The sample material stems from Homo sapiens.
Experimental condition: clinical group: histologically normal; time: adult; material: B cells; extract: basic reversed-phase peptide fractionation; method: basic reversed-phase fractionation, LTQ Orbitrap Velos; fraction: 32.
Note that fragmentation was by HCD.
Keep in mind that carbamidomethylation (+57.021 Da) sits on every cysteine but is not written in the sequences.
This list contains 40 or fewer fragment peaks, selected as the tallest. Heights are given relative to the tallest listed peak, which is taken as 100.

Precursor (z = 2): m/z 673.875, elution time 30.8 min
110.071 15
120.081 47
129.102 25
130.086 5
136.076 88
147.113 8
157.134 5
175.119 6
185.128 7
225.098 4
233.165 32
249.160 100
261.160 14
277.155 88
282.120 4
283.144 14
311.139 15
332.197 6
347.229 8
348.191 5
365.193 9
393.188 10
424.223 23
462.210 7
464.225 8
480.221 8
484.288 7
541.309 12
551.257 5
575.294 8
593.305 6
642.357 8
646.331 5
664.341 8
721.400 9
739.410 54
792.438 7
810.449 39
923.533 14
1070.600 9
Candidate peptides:
- LYFIAPTGHSLK (confidence 99%)
Formula: C65H99N15O16 | Calculated monoisotopic mass: 1345.7394 Da | Explained intensity: 92% | Precursor neutral mass: 1345.735 Da
Ions assigned:
mz,ion
110.071,Imm-H
120.081,Imm-F
129.102,y1-H2O
130.086,y1-NH3
136.076,Imm-Y
147.113,y1
157.134,int IA-CO
185.128,int IA
225.098,int HS
233.165,int FI-CO
249.160,a2
261.160,int FI
277.155,b2
282.120,int GHS
283.144,int YF-CO
311.139,int YF
332.197,int FIA
347.229,y3
393.188,int PTGH
424.223,b3
480.221,int PTGHS
484.288,y4
541.309,y5
593.305,int PTGHSL
642.357,y6
721.400,y7-H2O
739.410,y7
792.438,y8-H2O
810.449,y8
923.533,y9
1070.600,y10